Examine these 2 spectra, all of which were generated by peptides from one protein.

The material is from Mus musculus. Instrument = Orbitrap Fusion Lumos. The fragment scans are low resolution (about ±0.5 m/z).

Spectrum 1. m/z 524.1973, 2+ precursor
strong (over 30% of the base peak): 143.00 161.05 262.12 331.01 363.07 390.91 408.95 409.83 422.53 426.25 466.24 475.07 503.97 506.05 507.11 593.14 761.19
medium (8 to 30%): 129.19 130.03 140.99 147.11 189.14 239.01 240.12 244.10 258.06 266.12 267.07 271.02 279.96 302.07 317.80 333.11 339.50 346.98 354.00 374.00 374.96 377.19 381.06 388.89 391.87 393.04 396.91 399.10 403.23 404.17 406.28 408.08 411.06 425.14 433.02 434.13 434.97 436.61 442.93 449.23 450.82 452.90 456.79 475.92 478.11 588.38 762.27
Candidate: STS[+79.9663]VDDTDK
Estimated confidence: 0.95
Also possible: none
Explained peaks:
ion	m/z
y1	147.11
a2	161.05
b2	189.14
y2-18	244.10
b3-98	258.06
y2	262.12
y3	363.07
parent-98^2	475.07
y4	478.11
y5	593.14
y7-98	761.19
y7-98+i	762.27

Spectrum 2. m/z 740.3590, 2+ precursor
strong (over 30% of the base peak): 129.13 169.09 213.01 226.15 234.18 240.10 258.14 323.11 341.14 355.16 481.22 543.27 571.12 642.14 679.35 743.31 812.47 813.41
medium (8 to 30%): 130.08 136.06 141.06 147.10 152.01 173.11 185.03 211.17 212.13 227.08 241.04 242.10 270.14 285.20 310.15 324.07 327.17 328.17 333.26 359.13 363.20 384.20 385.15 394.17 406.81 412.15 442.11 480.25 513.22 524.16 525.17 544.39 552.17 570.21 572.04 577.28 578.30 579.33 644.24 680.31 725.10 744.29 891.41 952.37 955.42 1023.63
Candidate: EQTAS[+79.9663]APATPLVSK
Estimated confidence: 0.95
Also possible: none
Explained peaks:
ion	m/z
y1-18	129.13
y1	147.10
y2	234.18
b2-18	240.10
b2	258.14
y3	333.26
b3-18	341.14
b3	359.13
y8^2	406.81
b4-18	412.15
y5	543.27
y5+i	544.39
b6-98	570.21
y8	812.47
y8+i	813.41
y11-98	1023.63

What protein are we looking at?
Cordon-bleu protein-like 1 (Cobll1, Q3UMF0).

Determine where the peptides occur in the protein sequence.
EQTASAPATPLVSK (296-309), STSVDDTDK (364-372).

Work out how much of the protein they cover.
Out of 1273 residues, 23; that is 2%.